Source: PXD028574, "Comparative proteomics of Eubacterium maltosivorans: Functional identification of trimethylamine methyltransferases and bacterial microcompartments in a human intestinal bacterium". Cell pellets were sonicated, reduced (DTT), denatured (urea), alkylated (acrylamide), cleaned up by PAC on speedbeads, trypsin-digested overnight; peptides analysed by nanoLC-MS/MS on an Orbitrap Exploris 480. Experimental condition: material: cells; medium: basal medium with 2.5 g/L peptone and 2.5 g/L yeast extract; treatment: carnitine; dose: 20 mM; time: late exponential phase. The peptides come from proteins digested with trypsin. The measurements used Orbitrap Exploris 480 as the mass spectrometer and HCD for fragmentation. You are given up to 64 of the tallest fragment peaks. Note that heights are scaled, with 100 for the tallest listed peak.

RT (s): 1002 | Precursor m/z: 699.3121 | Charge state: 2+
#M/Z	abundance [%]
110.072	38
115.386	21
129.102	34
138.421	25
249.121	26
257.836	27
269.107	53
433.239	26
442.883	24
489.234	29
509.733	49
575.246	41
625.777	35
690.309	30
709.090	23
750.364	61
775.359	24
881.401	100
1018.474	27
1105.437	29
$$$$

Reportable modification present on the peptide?
None to report.

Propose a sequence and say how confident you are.
FTMHMTTDASQK
Conf.: 0.99

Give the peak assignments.
110.072 [imm. H], 129.102 [y1-H2O+], 249.121 [b2+], 269.107 [internal MH], 433.239 [y4+], 509.733 [y9++], 575.246 [y10++], 625.777 [y11++], 690.309 [parent-H2O++], 750.364 [y7+], 881.401 [y8+], 1018.474 [y9+], 1105.437 [b10-H2O+]

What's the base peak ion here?
The peak at m/z 881.401 belongs to y8+, i.e. the last 8 residues (MTTDASQK), charge 1+.

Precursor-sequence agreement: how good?
Against the calculated m/z of 699.3130, the error is -1.3 ppm.